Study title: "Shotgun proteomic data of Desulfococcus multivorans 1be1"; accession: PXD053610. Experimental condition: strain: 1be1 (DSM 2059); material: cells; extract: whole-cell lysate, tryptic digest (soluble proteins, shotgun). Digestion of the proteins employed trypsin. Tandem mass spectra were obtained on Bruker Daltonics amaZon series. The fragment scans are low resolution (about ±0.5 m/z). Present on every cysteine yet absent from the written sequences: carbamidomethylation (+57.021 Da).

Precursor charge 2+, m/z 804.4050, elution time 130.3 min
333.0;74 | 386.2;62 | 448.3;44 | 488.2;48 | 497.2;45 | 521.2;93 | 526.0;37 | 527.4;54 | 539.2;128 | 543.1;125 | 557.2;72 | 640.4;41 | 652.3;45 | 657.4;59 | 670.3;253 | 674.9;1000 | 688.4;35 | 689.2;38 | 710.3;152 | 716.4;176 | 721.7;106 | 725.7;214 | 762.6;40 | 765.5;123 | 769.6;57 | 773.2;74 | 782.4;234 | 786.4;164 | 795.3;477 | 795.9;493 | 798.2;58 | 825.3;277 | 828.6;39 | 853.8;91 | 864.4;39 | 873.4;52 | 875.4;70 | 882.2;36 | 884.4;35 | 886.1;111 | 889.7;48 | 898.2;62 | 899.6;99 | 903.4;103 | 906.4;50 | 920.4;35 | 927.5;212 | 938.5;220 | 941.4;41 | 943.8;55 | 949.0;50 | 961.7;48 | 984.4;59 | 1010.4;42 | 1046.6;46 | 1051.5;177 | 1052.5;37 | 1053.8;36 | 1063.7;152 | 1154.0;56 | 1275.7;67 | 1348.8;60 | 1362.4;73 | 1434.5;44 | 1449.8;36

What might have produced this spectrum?
SATPSILLDDFDSAR
Assignment confidence: high, 99%

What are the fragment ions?
333.0 [y3+]; 448.3 [y4+]; 539.2 [b6-H2O+]; 557.2 [b6+]; 652.3 [b7-H2O+]; 670.3 [b7+]; 674.9 [y12++]; 710.3 [y6+]; 716.4 [y13-H2O++]; 725.7 [y13++]; 765.5 [b8-H2O+]; 795.9 [p-H2O++]; 825.3 [y7+]; 920.4 [y8-H2O+]; 938.5 [y8+]; 1051.5 [y9+]; 1052.5 [y9+ isotope]; 1275.7 [b12+]; 1348.8 [y12+]; 1449.8 [y13+]

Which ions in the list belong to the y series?
y3, y4, y6, y7, y8, y9, y12 and y13.

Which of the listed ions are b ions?
b6, b7 and b12.